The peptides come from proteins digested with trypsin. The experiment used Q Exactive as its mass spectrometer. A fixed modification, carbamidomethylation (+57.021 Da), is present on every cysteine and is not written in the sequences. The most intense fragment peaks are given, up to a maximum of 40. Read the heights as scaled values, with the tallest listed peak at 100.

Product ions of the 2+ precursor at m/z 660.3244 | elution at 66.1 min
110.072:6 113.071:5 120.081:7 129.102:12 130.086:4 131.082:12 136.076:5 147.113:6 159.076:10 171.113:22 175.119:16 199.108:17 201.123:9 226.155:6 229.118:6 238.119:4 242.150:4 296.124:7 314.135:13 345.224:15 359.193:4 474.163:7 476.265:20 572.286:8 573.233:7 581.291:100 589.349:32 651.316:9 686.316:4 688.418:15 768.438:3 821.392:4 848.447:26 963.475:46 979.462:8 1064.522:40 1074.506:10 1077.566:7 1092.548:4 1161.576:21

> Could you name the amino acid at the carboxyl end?
That is arginine (R).

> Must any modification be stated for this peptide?
No.

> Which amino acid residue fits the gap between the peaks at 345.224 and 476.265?
The two peaks differ by 131.041; this matches methionine (M), residue mass 131.040.

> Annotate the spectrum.
175.119 y(1) | 345.224 y(3) | 476.265 y(4) | 589.349 y(5) | 688.418 y(6) | 848.447 y(7) | 963.475 y(8) | 1064.522 y(9) | 1161.576 y(10) | 581.291 y(10) 2+ | 159.076 b(2) | 572.286 y(10)-H2O 2+ | 238.119 b(3)-H2O | 131.082 a(2) | 651.316 p-H2O 2+ | 171.113 int(GL) | 199.108 int(TP) | 296.124 int(PTD-H2O) | 314.135 int(PTD) | 474.163 int(PTDC) | 573.233 int(PTDCV) | 686.316 int(PTDCVI)

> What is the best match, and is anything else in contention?
#1 GTPTDCVIMGLR 0.99

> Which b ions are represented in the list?
b2.

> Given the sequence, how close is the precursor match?
The error is -2.3 ppm relative to the theoretical m/z of 660.3259.

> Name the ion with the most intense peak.
m/z 581.291 is labelled y(10) 2+, which refers to the last 10 residues (PTDCVIMGLR), charge 2+.

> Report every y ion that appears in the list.
y1, y3, y4, y5, y6, y7, y8, y9 and y10.